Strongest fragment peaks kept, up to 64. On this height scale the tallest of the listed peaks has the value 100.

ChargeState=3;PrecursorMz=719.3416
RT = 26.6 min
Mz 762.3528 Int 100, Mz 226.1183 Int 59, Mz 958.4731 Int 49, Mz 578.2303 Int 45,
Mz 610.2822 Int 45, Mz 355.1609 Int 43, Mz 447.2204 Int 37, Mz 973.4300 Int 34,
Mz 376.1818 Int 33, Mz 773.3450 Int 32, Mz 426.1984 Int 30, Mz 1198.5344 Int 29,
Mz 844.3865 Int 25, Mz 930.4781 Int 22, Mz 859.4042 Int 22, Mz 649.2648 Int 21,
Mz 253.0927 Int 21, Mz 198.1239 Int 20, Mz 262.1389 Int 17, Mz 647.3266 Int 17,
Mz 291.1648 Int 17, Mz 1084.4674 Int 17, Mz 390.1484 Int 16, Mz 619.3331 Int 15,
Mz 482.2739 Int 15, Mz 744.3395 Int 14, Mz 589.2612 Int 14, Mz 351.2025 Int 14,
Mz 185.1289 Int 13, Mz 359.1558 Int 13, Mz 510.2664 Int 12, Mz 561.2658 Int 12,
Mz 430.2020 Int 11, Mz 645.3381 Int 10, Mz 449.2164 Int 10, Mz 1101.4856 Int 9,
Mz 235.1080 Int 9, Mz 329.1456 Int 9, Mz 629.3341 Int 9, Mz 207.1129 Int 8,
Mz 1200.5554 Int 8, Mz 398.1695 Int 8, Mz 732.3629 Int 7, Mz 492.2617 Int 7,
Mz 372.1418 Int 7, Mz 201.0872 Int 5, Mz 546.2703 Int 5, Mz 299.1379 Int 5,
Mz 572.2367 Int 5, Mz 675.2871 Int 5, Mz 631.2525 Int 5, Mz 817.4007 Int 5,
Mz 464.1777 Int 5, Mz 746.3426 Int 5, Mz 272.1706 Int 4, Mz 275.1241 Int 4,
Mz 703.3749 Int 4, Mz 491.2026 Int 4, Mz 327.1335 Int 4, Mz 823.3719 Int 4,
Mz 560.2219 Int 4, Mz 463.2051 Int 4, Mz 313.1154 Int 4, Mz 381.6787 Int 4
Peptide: LASTHHDPVPQEAYYANDK (confident)
Modifications: none; Monoisotopic mass: 2154.9970 Da; Matched intensity: 82%; Bonds covered: 14 of 18; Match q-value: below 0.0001; Precursor neutral mass: 2155.003 Da
Fragment matches: y2 262.1389; y3 376.1818; y4 447.2204; y5 610.2822; y6 773.3450; y7 844.3865; y8 973.4300; y9 1101.4856; y10 1198.5344; b2 185.1289; b5 510.2664; b6 647.3266; b7 762.3528; b7 2+ 381.6787; b8 859.4042; b8 2+ 430.2020; b9 958.4731; y3-NH3 359.1558; y9-NH3 1084.4674; y13-H2O 2+ 746.3426; b5-H2O 492.2617; b7-H2O 744.3395; a5 482.2739; a6 619.3331; a9 930.4781; internal PQ-CO 198.1239; internal EA 201.0872; internal AY-CO 207.1129; internal PQ 226.1183; internal AY 235.1080; internal HD 253.0927; internal HH 275.1241; internal YY-CO 299.1379; internal YY 327.1335; internal QEA 329.1456; internal PQE 355.1609; internal HHD 390.1484; internal AYY 398.1695; internal PQEA 426.1984; internal HDPV 449.2164; internal STHH 463.2051; internal YAND 464.1777; internal THHD 491.2026; internal PQEAY 589.2612

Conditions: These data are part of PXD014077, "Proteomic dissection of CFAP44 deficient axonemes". Taxon: Leishmania mexicana MHOM/GT/2001/U1103. Recorded for this sample: strain: MHOM/GT/2001/U1103 Cas9 T7; material: flagellar skeletons (axonemes) of promastigotes; genotype: parental (Cas9 T7); extract: detergent- and salt-insoluble flagellar skeleton fraction. Protease for the digest: trypsin. Acquisition: HCD on Q Exactive.